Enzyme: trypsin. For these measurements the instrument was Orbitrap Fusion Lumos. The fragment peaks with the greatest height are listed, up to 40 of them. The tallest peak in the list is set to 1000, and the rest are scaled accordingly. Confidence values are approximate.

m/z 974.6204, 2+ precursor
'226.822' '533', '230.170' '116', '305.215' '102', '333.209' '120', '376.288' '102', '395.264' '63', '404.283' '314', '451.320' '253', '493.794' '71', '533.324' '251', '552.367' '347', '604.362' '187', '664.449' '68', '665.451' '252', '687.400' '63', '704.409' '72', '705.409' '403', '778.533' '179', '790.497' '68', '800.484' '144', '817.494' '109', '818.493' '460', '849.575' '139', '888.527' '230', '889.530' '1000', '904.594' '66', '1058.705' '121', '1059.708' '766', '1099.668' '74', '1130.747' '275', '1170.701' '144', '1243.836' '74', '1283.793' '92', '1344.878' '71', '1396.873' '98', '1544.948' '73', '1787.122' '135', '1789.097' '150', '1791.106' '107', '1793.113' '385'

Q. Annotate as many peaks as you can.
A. 305.215 cleaved tag; 376.288 a1; 395.264 int(LAPL); 404.283 b1; 451.320 y1; 533.324 b2; 552.367 y2; 604.362 b3; 665.451 y3; 687.400 b4-H2O; 705.409 b4; 778.533 y4; 790.497 a5; 800.484 b5-H2O; 818.493 b5; 849.575 y5; 889.530 b6; 1059.708 y7; 1099.668 b8; 1130.747 y8; 1170.701 b9; 1243.836 y9; 1283.793 b10; 1344.878 y10; 1396.873 b11; 1544.948 y12

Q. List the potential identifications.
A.
* (tmtpro)-VEATLAPLALLTK(tmtpro), 0.99